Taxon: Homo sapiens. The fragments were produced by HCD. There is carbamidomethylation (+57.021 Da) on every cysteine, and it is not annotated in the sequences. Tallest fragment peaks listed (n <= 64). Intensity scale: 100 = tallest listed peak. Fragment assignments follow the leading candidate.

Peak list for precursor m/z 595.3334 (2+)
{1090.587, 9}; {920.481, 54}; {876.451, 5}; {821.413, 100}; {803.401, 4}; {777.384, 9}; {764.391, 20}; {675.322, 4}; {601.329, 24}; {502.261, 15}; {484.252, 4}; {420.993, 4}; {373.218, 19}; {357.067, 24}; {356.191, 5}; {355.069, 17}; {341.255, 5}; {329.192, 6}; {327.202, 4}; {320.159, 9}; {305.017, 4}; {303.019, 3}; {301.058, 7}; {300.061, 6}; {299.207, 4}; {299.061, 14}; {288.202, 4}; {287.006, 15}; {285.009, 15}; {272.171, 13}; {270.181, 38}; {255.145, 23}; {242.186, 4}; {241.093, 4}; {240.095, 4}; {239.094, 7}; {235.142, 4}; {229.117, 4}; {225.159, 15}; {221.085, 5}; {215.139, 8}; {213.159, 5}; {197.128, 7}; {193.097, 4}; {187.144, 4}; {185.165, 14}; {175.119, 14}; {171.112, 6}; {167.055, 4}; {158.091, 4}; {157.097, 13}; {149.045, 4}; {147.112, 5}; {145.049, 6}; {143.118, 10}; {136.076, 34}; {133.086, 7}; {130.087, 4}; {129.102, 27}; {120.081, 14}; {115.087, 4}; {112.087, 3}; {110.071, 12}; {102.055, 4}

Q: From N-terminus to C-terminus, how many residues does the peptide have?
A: Residues: 11.

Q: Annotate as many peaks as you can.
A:
175.12: y(1) +R
272.17: y(2) +P
373.22: y(3) +T
502.26: y(4) +E
601.33: y(5) +V
764.39: y(6) +Y
821.41: y(7) +G
920.48: y(8) +V
1090.59: y(10) +GI
157.10: b(2) +VG
270.18: b(3) +I
158.09: y(1)-NH3
255.15: y(2)-NH3
356.19: y(3)-NH3
484.25: y(4)-H2O
803.40: y(7)-H2O
129.10: a(2)
242.19: a(3)
143.12: GI-CO internal
171.11: GI internal
185.17: IV-CO internal
213.16: IV internal
229.12: VE internal
320.16: VGY internal
327.20: GIVG internal
102.06: imm. E
112.09: imm. R-NH3
136.08: imm. Y

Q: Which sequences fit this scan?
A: VGIVGYVETPR (confidence 99%)

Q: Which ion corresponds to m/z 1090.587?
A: The peak at m/z 1090.587 comes from y(10), that is, the last 10 residues (GIVGYVETPR), charge 1+.

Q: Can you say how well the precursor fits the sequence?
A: The m/z should be 595.3324 in theory, so the error is +1.7 ppm.